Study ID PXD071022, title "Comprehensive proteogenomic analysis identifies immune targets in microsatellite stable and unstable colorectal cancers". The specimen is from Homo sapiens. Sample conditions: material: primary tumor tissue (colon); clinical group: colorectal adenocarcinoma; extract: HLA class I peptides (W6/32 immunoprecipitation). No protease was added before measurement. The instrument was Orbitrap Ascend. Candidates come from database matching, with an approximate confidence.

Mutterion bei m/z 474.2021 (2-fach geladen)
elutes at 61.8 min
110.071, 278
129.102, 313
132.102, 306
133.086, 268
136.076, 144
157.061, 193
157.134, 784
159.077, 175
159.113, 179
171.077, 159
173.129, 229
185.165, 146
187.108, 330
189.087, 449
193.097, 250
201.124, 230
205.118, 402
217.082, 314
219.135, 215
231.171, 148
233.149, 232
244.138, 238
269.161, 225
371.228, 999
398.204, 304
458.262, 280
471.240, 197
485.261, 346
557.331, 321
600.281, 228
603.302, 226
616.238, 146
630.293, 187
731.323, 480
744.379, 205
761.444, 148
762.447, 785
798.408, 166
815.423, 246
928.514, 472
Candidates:
1. SEMEMAHL | confident, 99%
Elemental formula: C38H62N10O14S2; Calculated mass: 946.3888 Da; Explained intensity: 21%; Protein: Mitochondrial import receptor subunit TOM70 (TOMM70, O94826); Order not fixed by the main ion series: S1-E2, M5-A6
Peak labels: 731.32 (y6); 189.09 (a2); 217.08 (b2); 132.10 (y1); 110.07 (H immonium); 600.28 (y5); 269.16 (y2); 471.24 (y4)